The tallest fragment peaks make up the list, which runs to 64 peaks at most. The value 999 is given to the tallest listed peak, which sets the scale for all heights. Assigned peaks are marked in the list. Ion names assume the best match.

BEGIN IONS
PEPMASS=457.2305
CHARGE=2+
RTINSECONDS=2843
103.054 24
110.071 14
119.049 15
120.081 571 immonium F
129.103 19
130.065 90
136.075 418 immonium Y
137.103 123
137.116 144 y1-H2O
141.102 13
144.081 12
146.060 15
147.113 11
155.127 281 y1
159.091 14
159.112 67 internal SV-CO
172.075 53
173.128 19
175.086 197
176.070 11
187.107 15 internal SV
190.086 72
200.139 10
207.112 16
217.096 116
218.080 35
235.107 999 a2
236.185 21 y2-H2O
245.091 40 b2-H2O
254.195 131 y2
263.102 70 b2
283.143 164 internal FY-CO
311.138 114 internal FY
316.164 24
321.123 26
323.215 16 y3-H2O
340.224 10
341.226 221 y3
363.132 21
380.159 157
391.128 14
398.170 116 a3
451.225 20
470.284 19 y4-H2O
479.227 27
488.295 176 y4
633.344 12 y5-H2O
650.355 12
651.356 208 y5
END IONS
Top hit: DFYFSVK(+8.01)
Certainty: 99%
Mods: a heavy SILAC label on K7
Calculated mass: 912.4473 Da
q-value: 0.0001
Organism: Homo sapiens
Observed mass: 912.446 Da
Order not shown by the fragments: D1-F2

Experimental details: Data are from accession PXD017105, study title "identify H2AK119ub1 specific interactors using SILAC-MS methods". The sample was sourced from Homo sapiens. Conditions of this sample: strain: HEK293T; material: nuclear extract pull-down; extract: mononucleosome pull-down, in-gel digest; bait: H2AK119ub1 mononucleosome and unmodified H2A mononucleosome mixed. Protease used: trypsin. Peptides were fragmented with HCD and the spectra were recorded on Q Exactive.